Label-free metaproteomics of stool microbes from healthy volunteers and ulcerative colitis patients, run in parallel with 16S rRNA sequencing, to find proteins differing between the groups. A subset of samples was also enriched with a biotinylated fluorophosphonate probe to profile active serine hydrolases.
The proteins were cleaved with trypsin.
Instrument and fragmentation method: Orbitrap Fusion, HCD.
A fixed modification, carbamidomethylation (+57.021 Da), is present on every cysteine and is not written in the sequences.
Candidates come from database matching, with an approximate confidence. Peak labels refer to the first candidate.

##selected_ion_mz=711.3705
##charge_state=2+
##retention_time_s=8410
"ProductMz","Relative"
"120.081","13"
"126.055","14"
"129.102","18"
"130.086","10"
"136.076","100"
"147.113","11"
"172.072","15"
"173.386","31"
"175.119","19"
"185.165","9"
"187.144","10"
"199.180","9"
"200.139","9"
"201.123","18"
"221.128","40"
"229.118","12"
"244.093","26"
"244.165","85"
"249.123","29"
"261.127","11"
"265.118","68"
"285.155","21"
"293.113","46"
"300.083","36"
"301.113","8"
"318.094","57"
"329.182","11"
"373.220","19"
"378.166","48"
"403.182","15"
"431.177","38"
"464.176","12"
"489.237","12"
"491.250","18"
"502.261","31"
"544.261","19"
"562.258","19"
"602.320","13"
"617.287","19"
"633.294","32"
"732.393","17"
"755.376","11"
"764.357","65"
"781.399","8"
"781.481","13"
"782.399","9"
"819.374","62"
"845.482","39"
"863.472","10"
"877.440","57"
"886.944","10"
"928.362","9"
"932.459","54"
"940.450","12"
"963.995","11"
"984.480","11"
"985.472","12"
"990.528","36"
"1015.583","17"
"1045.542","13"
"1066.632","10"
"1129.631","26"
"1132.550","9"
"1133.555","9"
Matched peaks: y1 147.113; y2 244.165; y6 732.393; y7 845.482; y9 1015.583; y10 1129.631; b2 293.113; b4 464.176; y1-H2O 129.102; y1-NH3 130.086; y7-CH4SO 781.481; b7-H2O 819.374; b8-H2O 932.459; a2 265.118; int(NGI) 285.155; int(ENG) 301.113; int(LM(ox)LD) 489.237; Y immonium 136.076
Suggested sequence: YENGILM(ox)LDIPK, 99%
Elemental formula: C64H104N14O20S
Calculated monoisotopic mass: 1420.7272 Da
Precursor error: -0.5 ppm
Precursor neutral mass: 1420.726 Da
Residues the ladder does not order: Y1-E2, M7-I10